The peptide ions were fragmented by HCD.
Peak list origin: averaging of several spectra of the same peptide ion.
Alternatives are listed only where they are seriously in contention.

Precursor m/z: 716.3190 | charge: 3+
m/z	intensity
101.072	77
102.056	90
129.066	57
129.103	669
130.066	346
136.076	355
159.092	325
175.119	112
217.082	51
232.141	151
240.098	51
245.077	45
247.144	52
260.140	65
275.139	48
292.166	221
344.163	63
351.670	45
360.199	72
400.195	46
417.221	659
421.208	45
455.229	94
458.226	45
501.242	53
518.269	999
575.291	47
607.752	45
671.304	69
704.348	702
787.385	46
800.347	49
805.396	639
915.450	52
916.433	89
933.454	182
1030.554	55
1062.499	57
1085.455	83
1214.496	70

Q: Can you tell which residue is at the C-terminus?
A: That is arginine (R).

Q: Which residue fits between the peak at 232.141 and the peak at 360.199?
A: The distance between the peaks is 128.058, which fits the residue mass of glutamine (Q), 128.059.

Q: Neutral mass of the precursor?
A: 2145.935 Da, from (m/z − 1.00728) × 3.

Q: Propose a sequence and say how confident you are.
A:
1. YKYTDENGNEQTWTGQGR (99%)

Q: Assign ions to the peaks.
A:
101.072 → imm. Q
102.056 → imm. E
136.076 → imm. Y
159.092 → imm. W
175.119 → y1
217.082 → TD internal
232.141 → y2
245.077 → DE internal
275.139 → b2-NH3
292.166 → b2
344.163 → y6-NH3++
360.199 → y3
400.195 → y4-NH3
417.221 → y4
455.229 → b3
458.226 → y8-H2O++
501.242 → y5-NH3
518.269 → y5
607.752 → b10++
671.304 → b5
704.348 → y6
787.385 → y7-H2O
800.347 → b6
805.396 → y7
915.450 → y8-H2O
916.433 → y8-NH3
933.454 → y8
1062.499 → y9
1085.455 → b9
1214.496 → b10

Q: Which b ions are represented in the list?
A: b2, b3, b5, b6, b9 and b10.